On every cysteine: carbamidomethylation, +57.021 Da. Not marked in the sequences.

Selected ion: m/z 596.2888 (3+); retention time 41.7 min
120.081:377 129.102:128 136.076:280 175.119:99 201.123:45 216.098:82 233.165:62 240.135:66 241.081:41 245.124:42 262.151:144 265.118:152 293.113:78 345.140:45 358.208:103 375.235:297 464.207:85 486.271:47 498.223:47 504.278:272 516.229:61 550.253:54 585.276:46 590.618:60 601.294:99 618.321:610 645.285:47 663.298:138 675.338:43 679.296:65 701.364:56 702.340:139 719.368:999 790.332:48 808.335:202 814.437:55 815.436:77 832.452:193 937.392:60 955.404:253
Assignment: YEKEEEFLTNELSR 0.99
PTMs: none | Mass error: +1.4 ppm | Backbone bonds with an ion: 11 of 13 | Observed mass: 1785.845 Da | Order not fixed by the main ion series: Y1-E2, K3-E4
Fragment assignments:
719.368	y6
618.321	y5
120.081	F immonium
375.235	y3
136.076	Y immonium
504.278	y4
955.404	b7
808.335	b6
832.452	y7
265.118	a2
262.151	y2
702.340	y6-NH3
358.208	y3-NH3
601.294	y5-NH3
175.119	y1
216.098	int(TN)
293.113	b2
679.296	b5
516.229	int(EKEE)
937.392	b7-H2O
701.364	y6-H2O
814.437	y7-H2O
550.253	b4
790.332	b6-H2O
486.271	y4-H2O
585.276	b9^2
345.140	int(TNE)
201.123	int(LS)
245.124	y2-NH3

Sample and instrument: organism=Homo sapiens. Fragmentation by HCD.